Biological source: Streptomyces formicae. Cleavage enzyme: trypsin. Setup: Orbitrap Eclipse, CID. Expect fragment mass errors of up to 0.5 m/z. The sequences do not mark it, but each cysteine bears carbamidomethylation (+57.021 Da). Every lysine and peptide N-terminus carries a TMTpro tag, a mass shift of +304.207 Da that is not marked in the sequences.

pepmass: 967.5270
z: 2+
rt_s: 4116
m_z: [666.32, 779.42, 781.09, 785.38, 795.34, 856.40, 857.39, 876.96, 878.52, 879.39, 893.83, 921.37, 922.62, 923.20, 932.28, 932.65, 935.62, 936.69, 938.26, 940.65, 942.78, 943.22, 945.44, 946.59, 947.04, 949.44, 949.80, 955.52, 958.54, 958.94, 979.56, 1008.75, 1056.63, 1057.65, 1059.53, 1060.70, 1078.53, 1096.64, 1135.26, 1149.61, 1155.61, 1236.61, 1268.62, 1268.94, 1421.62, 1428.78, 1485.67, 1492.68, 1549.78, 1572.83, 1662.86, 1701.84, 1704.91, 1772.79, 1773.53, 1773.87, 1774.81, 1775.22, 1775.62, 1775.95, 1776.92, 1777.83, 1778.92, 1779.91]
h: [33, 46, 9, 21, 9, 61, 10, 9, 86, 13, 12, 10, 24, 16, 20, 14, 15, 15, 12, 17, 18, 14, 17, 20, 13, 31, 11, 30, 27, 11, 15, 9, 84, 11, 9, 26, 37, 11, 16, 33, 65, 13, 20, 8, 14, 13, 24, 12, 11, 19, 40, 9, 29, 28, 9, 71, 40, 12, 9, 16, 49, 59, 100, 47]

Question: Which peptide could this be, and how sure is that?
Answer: GSGCIVTVASNAAGIPR
Estimated probability: 0.99

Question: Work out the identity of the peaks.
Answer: b6 878.52, y11 1056.63, y12 1155.61, y9 856.40, b5 779.42, b15 1662.86, b8 1078.53, b4 666.32, b9 1149.61, y10 955.52, precursor-H2O++ 958.54, y15 1485.67, y8 785.38, y13 1268.62, y16 1572.83, b7 979.56, b12 1421.62, y14 1428.78, b6 M+1 879.39, b10 1236.61, b13 1492.68, y11 M+1 1057.65, b14 1549.78, y9 M+1 857.39